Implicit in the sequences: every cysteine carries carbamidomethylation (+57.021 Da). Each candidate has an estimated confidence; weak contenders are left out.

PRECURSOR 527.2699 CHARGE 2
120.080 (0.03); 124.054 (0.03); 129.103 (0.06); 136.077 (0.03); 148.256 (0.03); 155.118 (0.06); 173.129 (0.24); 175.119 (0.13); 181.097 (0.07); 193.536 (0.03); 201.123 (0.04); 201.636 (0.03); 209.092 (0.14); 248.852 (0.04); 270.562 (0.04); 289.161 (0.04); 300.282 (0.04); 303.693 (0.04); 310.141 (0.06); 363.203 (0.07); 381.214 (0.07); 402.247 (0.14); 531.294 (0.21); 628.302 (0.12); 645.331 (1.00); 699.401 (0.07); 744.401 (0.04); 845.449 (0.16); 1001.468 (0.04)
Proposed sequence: (pyro)-QPTVNELNR
Assignment confidence: almost certain
Other contenders: -
Modifications: cyclisation to pyroglutamate on the N-terminus; Chemical formula: C44H72N14O16; Calculated monoisotopic mass: 1052.5251 Da; Precursor error: +0.2 ppm; Matched intensity: 78%; Stretches of unproven order: Q1-P2
Identified fragments: 173.129 (int(TV-28)), 175.119 (y1), 181.097 (a2), 201.123 (int(TV)), 209.092 (b2), 289.161 (y2), 310.141 (b3), 402.247 (y3), 531.294 (y4), 628.302 (y5-17), 645.331 (y5), 744.401 (y6), 845.449 (y7)

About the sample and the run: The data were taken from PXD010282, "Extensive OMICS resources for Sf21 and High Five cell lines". Species in the dataset: Spodoptera frugiperda and Trichoplusia ni. The sample: strain: High Five; material: cells; extract: tryptic peptides, high pH reversed-phase prefractionated; method: MaxQuant Andromeda peak list, HCD FTMS. Digestion of the proteins employed trypsin. The software merged each recognised isotope cluster into one peak at charge 1.